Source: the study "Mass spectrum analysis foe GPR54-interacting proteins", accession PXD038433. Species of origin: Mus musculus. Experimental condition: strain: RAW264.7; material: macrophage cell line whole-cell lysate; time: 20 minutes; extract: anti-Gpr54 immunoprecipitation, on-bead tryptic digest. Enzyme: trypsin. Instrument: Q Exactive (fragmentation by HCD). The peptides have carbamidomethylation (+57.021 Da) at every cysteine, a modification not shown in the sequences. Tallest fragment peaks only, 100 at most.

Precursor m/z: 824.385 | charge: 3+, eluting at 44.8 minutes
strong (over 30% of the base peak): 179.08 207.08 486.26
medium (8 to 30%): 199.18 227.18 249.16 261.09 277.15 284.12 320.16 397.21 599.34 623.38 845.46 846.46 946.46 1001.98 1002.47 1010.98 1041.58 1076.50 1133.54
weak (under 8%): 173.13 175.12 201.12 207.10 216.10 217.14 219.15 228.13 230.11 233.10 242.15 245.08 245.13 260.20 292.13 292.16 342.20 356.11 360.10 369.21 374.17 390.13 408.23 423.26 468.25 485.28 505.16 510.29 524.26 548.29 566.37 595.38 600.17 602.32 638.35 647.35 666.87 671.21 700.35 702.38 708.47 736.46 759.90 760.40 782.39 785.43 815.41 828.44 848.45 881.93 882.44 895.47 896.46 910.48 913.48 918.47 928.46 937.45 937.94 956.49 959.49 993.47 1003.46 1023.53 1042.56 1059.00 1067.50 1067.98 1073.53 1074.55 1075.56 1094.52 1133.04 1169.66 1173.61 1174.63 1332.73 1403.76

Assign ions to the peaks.
260.20 is y2 +IK | 423.26 is y3 +Y | 638.35 is y5 +SQ | 785.43 is y6 +F | 913.48 is y7 +Q | 1041.58 is y8 +K | 1169.66 is y9 +K | 1332.73 is y10 +Y | 666.87 is y10(2+) | 1403.76 is y11 +A | 702.38 is y11(2+) | 759.90 is y12(2+) +D | 881.93 is y14(2+) +DE | 946.46 is y15(2+) +E | 1010.98 is y16(2+) +E | 1076.50 is y17(2+) +M | 1133.04 is y18(2+) +L | 207.08 is b1 +[Carbamyl]-Y | 320.16 is b2 +L | 895.47 is y7-H2O | 896.46 is y7-NH3 | 815.41 is y13-H2O(2+) | 937.45 is y15-H2O(2+) | 937.94 is y15-NH3(2+) | 1001.98 is y16-H2O(2+) | 1002.47 is y16-NH3(2+) | 1067.50 is y17-H2O(2+) | 1067.98 is y17-NH3(2+) | 179.08 is a1 | 292.16 is a2 | 360.10 is internal DED | 374.17 is internal LME | 390.13 is internal MEE | 505.16 is internal MEED | 1133.54 is y18(2+) 13C

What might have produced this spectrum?
[Carbamyl]-YLMEEDEDAYKKQFSQYIK
Certainty: fairly confident
Not ruled out: none in contention